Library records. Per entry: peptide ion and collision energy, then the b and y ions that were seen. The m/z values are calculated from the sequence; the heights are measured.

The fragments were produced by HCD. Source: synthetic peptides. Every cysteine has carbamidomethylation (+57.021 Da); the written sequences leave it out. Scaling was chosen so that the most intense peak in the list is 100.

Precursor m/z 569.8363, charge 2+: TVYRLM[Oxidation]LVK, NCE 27
147.113	100	y1
201.123	42	b2
246.181	35	y2
359.265	11	y3
390.707	31	b6^2
447.249	43	b7^2
469.778	13	y7^2
496.784	12	b8^2
506.301	2	y4
519.312	5	y8^2
520.288	9	b4
619.385	4	y5
633.372	8	b5
775.486	5	y6
780.407	34	b6
893.491	78	b7
938.549	30	y7
992.560	100	b8

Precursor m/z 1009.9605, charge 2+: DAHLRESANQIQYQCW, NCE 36
205.097	33	y1
324.130	36	b3
365.128	73	y2
437.214	11	b4
497.739	24	b9^2
561.768	100	b10^2
593.315	17	b5
618.310	15	b11^2
682.339	16	b12^2
722.358	9	b6
809.390	7	b7
880.427	14	b8
994.470	34	b9
1122.529	36	b10
1235.613	22	b11
1363.671	18	b12

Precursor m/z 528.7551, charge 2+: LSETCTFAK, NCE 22
147.113	8	y1
201.123	61	b2
218.150	7	y2
313.652	1	y5^2
330.166	6	b3
365.218	5	y3
428.697	10	y7^2
431.214	6	b4
466.266	8	y4
472.213	11	y8^2
626.297	19	y5
727.344	51	y6
839.360	4	b7
856.387	100	y7
910.398	2	b8
943.419	88	y8

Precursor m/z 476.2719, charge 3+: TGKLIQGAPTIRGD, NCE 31
159.076	2	b2
287.171	3	b3
321.203	3	b6^2
329.680	47	y6^2
347.167	2	y3
349.713	6	b7^2
400.255	4	b4
460.251	8	y4
513.340	5	b5
561.299	19	y5
641.398	3	b6
658.352	100	y6
698.420	14	b7
729.389	2	y7
769.457	5	b8
786.410	8	y8

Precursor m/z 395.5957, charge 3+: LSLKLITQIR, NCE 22
175.119	3	y1
201.123	12	b2
259.158	5	y4^2
288.203	7	y2
385.263	1	b7^2
416.262	13	y3
436.290	19	y7^2
442.302	7	b4
492.832	31	y8^2
517.309	25	y4
536.348	100	y9^2
555.386	8	b5
630.393	10	y5
668.471	3	b6
743.477	14	y6
871.572	2	y7